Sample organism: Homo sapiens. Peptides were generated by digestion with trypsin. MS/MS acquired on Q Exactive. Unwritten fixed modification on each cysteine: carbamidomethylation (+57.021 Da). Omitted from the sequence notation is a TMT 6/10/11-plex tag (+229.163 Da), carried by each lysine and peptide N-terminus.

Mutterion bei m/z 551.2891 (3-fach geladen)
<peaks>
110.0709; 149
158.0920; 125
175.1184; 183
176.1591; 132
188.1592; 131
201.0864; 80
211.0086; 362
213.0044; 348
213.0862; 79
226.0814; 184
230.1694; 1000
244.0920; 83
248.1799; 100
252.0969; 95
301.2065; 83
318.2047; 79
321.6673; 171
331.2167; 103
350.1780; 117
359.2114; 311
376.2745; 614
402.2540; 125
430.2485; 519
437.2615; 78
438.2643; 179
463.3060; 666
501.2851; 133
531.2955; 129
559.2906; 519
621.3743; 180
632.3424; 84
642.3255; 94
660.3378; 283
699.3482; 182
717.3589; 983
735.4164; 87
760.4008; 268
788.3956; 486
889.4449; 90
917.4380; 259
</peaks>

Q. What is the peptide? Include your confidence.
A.
1. EAETGAENASSK [confident]

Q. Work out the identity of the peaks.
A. 201.0864 -> internal AE | 226.0814 -> internal EN-18 | 230.1694 -> cleaved tag | 244.0920 -> internal EN | 331.2167 -> a1 | 359.2114 -> b1 | 376.2745 -> y1 | 402.2540 -> a2 | 430.2485 -> b2 | 463.3060 -> y2 | 531.2955 -> a3 | 559.2906 -> b3 | 621.3743 -> y4 | 632.3424 -> a4 | 642.3255 -> b4-18 | 660.3378 -> b4 | 699.3482 -> b5-18 | 717.3589 -> b5 | 735.4164 -> y5 | 760.4008 -> a6 | 788.3956 -> b6 | 889.4449 -> a7 | 917.4380 -> b7

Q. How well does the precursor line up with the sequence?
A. The theoretical value, m/z 551.2895, yields a relative error of -0.7 ppm.

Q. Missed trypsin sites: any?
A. There are none.

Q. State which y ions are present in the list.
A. y1, y2, y4 and y5.

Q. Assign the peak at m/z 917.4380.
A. The peak at m/z 917.4380 is b7: the first 7 residues (EAETGAE), charge 1+.